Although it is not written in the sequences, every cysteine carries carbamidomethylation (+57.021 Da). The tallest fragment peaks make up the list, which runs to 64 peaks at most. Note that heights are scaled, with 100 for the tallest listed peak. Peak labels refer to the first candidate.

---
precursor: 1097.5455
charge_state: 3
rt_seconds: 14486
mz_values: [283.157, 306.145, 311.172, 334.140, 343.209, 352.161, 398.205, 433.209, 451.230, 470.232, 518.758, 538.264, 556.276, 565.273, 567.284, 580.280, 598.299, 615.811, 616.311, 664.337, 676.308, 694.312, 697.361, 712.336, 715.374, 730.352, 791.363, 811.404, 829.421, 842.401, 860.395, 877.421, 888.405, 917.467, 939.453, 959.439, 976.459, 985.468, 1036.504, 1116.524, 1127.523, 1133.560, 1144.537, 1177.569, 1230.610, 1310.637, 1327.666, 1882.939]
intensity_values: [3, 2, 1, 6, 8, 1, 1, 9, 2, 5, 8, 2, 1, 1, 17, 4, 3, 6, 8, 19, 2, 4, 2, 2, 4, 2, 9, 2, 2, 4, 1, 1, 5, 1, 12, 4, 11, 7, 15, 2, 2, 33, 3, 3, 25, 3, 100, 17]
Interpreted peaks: 306.145: a3 | 311.172: internal VPGG | 334.140: b3 | 343.209: y3 | 398.205: internal PGGVS | 433.209: b4 | 470.232: y9 2+ | 518.758: y10 2+ | 567.284: y11 2+ | 580.280: b5 | 615.811: y12 2+ | 616.311: internal PNASVF | 664.337: y13 2+ | 676.308: b6-H2O | 842.401: y8 | 939.453: y9 | 976.459: b9 | 1036.504: y10 | 1116.524: y11-NH3 | 1133.560: y11 | 1144.537: b11-H2O | 1230.610: y12 | 1310.637: y13-NH3 | 1327.666: y13 | 1882.939: y20
Match: (ac)-SGFVFNPNASVFVPGGVSSAPPPPPPASEDPAR, probability 90%
Formula: C150H220N38O46 | Monoisotopic mass: 3289.6044 Da | Precursor mass error: +3.1 ppm | Cleavages seen: 12 of 32 | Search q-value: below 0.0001 | Protein match: G1 to S phase transition protein, putative (BN1205_011620, B9QIG0) | Precursor neutral mass: 3289.615 Da

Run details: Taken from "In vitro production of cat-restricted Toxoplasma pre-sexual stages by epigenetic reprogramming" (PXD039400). Species listed for the study: Homo sapiens and Toxoplasma gondii RH. The sample: strain: RH AP2XII-1 mAID / AP2XI-2 mAID; material: infected human foreskin fibroblast cells; genotype: AP2XII-1 and AP2XI-2 conditional double knockdown (auxin-inducible degron); treatment: indole-3-acetic acid (AP2 depletion); time: 48 h; medium: DMEM with 10% fetal bovine serum. The peptides come from proteins digested with trypsin. Source instrument: Q Exactive HF.